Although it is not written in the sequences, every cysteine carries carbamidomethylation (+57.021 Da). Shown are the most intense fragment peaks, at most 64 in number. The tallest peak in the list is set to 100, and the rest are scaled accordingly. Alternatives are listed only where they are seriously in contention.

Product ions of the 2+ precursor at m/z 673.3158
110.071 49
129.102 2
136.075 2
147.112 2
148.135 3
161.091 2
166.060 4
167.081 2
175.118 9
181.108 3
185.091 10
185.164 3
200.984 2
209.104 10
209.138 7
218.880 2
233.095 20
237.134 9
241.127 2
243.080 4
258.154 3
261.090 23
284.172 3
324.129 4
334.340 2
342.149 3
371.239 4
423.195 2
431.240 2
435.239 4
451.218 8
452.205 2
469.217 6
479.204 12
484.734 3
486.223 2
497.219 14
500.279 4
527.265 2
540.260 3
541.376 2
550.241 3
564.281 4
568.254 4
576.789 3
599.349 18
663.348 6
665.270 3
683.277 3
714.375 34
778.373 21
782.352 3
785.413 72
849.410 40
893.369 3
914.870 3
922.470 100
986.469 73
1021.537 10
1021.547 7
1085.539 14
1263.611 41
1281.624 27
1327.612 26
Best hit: EMVHADVELM(ox)R, very high
PTMs: oxidation on M10 | Molecular formula: C55H92N16O19S2 | Intensity explained: 78% | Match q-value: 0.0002
Fragment assignments:
110.071  imm. H
175.118  y1
181.108  internal HA-CO
209.104  internal HA
209.138  internal VH-CO
233.095  a2
237.134  internal VH
243.080  b2-H2O
258.154  y2-CH4SO
261.090  b2
324.129  internal HAD
342.149  b6++
371.239  y3-CH4SO
423.195  internal VHAD
435.239  y3
479.204  b4-H2O
484.734  y8-H2O++
497.219  b4
500.279  y4-CH4SO
540.260  a5
550.241  b5-H2O
564.281  y4
568.254  b5
599.349  y5-CH4SO
663.348  y5
665.270  b6-H2O
683.277  b6
714.375  y6-CH4SO
778.373  y6
782.352  b7
785.413  y7-CH4SO
849.410  y7
893.369  b8-H2O
922.470  y8-CH4SO
986.469  y8
1021.537  y9-CH4SO
1085.539  y9

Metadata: Proteins were subjected to digestion with trypsin. Data were collected on Orbitrap Fusion Lumos.